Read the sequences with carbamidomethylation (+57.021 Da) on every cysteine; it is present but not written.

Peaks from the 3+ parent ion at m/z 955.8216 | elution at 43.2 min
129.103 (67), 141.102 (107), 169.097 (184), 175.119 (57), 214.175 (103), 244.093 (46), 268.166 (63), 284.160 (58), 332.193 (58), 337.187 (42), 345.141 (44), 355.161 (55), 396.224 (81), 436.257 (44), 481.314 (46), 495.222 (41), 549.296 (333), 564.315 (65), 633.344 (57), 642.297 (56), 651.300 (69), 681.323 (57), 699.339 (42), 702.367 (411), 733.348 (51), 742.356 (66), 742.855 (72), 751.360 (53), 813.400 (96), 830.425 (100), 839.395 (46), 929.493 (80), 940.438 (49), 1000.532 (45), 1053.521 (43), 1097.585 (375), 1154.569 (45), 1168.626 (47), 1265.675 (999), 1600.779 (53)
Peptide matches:
1. QKGDTPASATAGDTLSVPAPAVQPEESLK, 0.90
Molecular formula: C122H201N33O46
Monoisotopic mass: 2864.4403 Da
Mass error: +0.9 ppm
Intensity explained: 89%
Bonds covered: 9 of 28
Protein's organism: Homo sapiens
Neutral mass: 2864.443 Da
Peaks accounted for:
1265.68 y12
702.37 y6
1097.59 y10
549.30 y10^2+
169.10 internal PA
141.10 internal PA-CO
830.43 y7
813.40 y7-NH3
396.22 internal PAVQ
929.49 y8
742.86 b16-H2O^2+ isotope
651.30 b14^2+
129.10 y1-H2O
742.36 b16-H2O^2+
564.32 internal PAPAVQ
268.17 internal VPA
284.16 internal SVP
681.32 b7-NH3
633.34 y12^2+
642.30 b14-H2O^2+
355.16 internal QPE
751.36 b16^2+
1600.78 b17
940.44 b10-NH3
1168.63 y11
839.40 b9-NH3
244.09 internal AGD
1000.53 y9
345.14 internal TAGD
436.26 internal PAPAV
337.19 internal PAPA

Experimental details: Experimental condition: material: SDS-PAGE gel band of immunoprecipitate; treatment: immunoprecipitation with monoclonal antibody; extract: antibody pull-down, in-gel digest. Digestion: trypsin. Ion dissociation was performed by HCD.